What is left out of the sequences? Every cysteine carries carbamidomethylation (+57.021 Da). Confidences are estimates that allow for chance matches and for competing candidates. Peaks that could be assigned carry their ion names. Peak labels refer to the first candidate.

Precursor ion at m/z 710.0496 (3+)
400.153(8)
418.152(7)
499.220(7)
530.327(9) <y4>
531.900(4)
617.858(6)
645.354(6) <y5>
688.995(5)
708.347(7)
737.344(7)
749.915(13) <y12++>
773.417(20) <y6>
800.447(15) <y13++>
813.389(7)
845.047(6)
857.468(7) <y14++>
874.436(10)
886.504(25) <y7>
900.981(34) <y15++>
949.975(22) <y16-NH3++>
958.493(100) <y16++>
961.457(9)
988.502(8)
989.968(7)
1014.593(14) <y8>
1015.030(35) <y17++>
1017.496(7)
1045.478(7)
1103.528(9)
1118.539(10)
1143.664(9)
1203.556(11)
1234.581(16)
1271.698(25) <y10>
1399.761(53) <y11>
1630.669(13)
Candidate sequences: {"VLDSNTVQEQKLQDEILR": "99%"}
Formula: C90H154N26O33
Theoretical neutral mass: 2127.1172 Da
Precursor error: +4.6 ppm
Backbone bonds with an ion: 13 of 17
Neutral mass: 2127.127 Da

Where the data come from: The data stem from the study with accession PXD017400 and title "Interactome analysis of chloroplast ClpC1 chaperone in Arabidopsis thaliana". Sample species: Arabidopsis thaliana. Enzyme used for proteolysis: trypsin. The data come from Q Exactive.